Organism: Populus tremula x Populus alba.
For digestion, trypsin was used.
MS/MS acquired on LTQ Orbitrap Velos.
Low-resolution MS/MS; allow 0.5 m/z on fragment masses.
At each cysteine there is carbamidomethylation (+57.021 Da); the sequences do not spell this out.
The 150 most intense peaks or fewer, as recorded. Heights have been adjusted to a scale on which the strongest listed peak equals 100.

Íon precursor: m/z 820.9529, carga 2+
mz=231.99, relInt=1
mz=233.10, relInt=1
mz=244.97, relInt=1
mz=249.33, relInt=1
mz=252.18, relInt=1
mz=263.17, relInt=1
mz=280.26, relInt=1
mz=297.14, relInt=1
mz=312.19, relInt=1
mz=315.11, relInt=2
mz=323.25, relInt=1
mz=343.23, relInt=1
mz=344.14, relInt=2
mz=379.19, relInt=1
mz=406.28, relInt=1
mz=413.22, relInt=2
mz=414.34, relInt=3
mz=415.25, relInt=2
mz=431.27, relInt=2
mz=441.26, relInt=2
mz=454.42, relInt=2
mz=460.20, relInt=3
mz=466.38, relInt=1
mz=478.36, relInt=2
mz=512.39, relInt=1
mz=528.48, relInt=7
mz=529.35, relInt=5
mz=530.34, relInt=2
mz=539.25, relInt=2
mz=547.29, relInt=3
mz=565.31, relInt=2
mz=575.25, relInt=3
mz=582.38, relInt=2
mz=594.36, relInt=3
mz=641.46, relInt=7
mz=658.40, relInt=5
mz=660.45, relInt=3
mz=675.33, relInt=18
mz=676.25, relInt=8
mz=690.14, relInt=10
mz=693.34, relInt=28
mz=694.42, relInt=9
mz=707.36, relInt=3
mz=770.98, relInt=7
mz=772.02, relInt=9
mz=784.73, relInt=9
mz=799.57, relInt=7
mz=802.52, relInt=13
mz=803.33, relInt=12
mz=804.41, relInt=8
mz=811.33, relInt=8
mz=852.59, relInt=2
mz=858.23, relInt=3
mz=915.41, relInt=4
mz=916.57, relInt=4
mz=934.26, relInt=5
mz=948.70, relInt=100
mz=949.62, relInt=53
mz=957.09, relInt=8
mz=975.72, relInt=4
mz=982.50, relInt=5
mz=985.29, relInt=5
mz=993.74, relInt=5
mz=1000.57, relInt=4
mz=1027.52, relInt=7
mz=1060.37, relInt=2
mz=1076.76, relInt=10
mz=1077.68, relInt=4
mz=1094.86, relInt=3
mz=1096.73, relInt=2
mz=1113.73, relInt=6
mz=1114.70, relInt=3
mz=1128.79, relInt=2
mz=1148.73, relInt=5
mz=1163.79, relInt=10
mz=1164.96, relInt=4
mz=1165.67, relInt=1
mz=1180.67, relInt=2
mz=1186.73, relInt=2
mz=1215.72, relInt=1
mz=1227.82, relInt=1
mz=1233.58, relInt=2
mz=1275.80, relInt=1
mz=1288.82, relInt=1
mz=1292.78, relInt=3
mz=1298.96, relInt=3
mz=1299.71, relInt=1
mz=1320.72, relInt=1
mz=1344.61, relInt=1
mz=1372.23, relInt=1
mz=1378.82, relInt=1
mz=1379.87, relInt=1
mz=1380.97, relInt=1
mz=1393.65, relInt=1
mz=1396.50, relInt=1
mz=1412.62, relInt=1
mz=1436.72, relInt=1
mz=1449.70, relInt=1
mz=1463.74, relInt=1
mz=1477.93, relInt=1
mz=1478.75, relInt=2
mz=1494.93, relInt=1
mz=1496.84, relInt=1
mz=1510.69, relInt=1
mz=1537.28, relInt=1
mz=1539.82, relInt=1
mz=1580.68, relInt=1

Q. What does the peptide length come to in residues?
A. 15 residues in total.

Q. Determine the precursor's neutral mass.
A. 1639.891 Da, obtained as 2 × (m/z − 1.00728).

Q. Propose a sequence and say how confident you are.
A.
  VYSQSQPPLINAPVK 0.99

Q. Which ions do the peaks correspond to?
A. 414.34 is y4; 528.48 is y5; 641.46 is y6; 948.70 is y9; 1076.76 is y10; 1163.79 is y11; 690.14 is y13 2+; 478.36 is b4; 565.31 is b5; 693.34 is b6; 1000.57 is b9; 1113.73 is b10; 460.20 is b4-H2O; 547.29 is b5-H2O; 675.33 is b6-H2O; 982.50 is b9-H2O; 1096.73 is b10-NH3; 676.25 is b6-H2O isotope; 694.42 is b6 isotope; 949.62 is y9 isotope; 1077.68 is y10 isotope; 1114.70 is b10 isotope; 1164.96 is y11 isotope

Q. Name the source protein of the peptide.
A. Uncharacterized protein (POPTR_008G193700, B9HLW6, Populus trichocarpa), residues 66 to 80 (other genes whose proteins hold it: 2).

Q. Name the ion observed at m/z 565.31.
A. For m/z 565.31, the assignment is b5: the first 5 residues (VYSQS), charge 1+.

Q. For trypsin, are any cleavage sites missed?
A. Missed sites: 0.